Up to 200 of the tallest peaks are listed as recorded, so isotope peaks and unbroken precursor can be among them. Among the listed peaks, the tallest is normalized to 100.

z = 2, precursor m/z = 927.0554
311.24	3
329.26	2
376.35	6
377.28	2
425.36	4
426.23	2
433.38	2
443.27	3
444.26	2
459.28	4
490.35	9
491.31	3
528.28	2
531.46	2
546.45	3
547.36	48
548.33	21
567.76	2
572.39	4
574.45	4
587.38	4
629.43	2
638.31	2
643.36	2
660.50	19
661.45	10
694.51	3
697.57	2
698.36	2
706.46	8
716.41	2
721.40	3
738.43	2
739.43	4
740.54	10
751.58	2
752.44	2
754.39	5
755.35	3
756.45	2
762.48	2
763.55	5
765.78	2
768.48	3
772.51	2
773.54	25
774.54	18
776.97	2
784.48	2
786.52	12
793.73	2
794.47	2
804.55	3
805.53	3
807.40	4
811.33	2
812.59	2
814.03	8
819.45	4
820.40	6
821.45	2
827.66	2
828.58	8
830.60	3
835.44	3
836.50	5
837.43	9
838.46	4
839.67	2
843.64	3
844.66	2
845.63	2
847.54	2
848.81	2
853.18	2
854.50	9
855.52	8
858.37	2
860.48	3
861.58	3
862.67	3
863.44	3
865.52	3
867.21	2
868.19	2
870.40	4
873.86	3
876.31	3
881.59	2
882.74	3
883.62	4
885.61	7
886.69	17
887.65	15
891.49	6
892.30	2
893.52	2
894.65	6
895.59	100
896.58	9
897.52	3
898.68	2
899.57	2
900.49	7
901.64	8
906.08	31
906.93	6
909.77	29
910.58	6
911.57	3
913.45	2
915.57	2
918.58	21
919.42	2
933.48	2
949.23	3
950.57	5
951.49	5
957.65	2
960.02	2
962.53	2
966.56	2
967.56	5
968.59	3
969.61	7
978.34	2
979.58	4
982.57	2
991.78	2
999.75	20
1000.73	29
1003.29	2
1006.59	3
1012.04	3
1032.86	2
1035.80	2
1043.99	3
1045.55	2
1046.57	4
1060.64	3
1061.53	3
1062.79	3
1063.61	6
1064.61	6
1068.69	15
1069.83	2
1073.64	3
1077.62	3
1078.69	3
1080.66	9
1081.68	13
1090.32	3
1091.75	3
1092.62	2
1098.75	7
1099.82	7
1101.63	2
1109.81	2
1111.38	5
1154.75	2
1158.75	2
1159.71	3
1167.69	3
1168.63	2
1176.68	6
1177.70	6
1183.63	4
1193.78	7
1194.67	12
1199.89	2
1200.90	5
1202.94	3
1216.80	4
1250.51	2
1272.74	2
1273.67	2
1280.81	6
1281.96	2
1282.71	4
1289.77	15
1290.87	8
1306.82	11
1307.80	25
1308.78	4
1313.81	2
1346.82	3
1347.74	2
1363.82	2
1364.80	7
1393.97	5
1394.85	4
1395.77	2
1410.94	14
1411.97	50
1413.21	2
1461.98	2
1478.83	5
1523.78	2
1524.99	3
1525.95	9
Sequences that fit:
* NLTNPNTVIILIGNK(tmt): 0.99
Modifications: a TMT 6/10/11-plex tag on K15; Cleavages seen: 11 of 14; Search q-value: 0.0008; Source protein: Ras-related protein Rab-14 (Rab14, Q91V41); Residues: 111-125; Organism: Mus musculus; Neutral mass: 1852.096 Da; Stretches of unproven order: N1-T3, P5-N6
Fragment matches: 311.24 b3-H2O+; 376.35 y1+; 377.28 y1+ iso1; 425.36 b4-H2O+; 443.27 b4+; 490.35 y2+; 491.31 y2+ iso1; 547.36 y3+; 548.33 y3+ iso1; 660.50 y4+; 661.45 y4+ iso1; 773.54 y5+; 836.50 b8-H2O+; 837.43 b8-NH3+; 838.46 b8-NH3+ iso1; 854.50 b8+; 886.69 y6+; 950.57 b9-NH3+; 967.56 b9+; 968.59 b9+ iso1; 999.75 y7+; 1063.61 b10-NH3+; 1080.66 b10+; 1081.68 y8-NH3+; 1098.75 y8+; 1176.68 b11-NH3+; 1193.78 b11+; 1199.89 y9+; 1289.77 b12-NH3+; 1290.87 b12-NH3+ iso1; 1306.82 b12+; 1346.82 b13-NH3+; 1347.74 b13-NH3+ iso1; 1410.94 y11+; 1524.99 y12+

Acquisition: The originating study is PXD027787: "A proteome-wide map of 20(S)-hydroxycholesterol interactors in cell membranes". Source organism: Mus musculus. Biotinylated probe pulldowns from NIH3T3 cell lysates; on-bead reduction, alkylation and trypsin digestion; C18 stage-tip desalting; TMT6/TMT10 labelling or label-free; Orbitrap Eclipse with real-time search and Q Exactive HF. The sample: strain: NIH3T3; material: cell lysate; extract: biotinylated 20(S)-hydroxycholesterol probe pulldown; method: TMT6plex labelling, real-time search. Protease: trypsin. Method used for fragmentation: CID. Fragments were measured at unit resolution, so match them within 0.5 m/z.